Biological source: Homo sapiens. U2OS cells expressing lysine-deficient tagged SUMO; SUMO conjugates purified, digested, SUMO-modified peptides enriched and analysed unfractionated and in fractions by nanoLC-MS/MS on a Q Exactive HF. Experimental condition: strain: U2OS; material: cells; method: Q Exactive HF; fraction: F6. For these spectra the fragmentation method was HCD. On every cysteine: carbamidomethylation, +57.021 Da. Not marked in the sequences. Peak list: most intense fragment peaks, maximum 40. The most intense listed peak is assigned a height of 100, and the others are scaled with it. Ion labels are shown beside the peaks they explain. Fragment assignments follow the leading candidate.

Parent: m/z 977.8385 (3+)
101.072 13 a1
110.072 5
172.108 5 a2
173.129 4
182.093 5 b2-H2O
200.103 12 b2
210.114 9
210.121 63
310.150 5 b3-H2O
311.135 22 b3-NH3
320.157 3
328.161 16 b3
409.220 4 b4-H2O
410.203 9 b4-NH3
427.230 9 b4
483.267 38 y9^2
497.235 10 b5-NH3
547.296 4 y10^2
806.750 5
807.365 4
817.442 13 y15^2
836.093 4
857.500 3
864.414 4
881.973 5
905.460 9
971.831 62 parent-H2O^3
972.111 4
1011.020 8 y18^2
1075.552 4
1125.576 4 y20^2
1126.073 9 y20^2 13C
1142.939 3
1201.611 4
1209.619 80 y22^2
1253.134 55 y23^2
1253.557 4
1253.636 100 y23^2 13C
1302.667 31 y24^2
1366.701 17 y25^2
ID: QAQVSPATQQMQPTQTIQPPQPTGGRR
Assignment confidence: 90%
Mods: none; Elemental formula: C122H203N41O41S; Intensity explained: 80%; Bond coverage: 9 of 26; Protein's organism: Homo sapiens; Precursor neutral mass: 2930.494 Da